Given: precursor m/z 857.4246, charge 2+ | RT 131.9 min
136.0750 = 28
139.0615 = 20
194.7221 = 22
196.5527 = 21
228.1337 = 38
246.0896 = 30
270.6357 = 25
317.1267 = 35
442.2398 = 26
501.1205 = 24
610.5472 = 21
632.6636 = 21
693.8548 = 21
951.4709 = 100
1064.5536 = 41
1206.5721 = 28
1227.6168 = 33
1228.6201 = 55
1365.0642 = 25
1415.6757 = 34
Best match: INAGMYIFNPSMLSR, high
PTMs: none
Elemental formula: C76H120N20O21S2
Calculated mass: 1712.8378 Da
Precursor mass error: -1.9 ppm
Matched intensity: 42%
Bond coverage: 5 of 14
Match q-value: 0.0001
Source protein: mannose-1-phosphate guanylyltransferase (GMPPB, A0A671XWE4)
Species: Sparus aurata
Observed mass: 1712.835 Da
Annotated peaks:
136.0750 = 28 (imm Y)
139.0615 = 20 (?)
194.7221 = 22 (?)
196.5527 = 21 (?)
228.1337 = 38 (b2)
246.0896 = 30 (?)
270.6357 = 25 (?)
317.1267 = 35 (?)
442.2398 = 26 (?)
501.1205 = 24 (?)
610.5472 = 21 (?)
632.6636 = 21 (?)
693.8548 = 21 (?)
951.4709 = 100 (y8)
1064.5536 = 41 (y9)
1206.5721 = 28 (?)
1227.6168 = 33 (y10)
1228.6201 = 55 (?)
1365.0642 = 25 (?)
1415.6757 = 34 (y12)

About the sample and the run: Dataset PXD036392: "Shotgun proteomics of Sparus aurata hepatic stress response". This one is from Sparus aurata. Sample conditions: material: liver; trial: hypoxia; time: 48 h. Peptides were generated by digestion with trypsin. Instrument for these spectra: Q Exactive.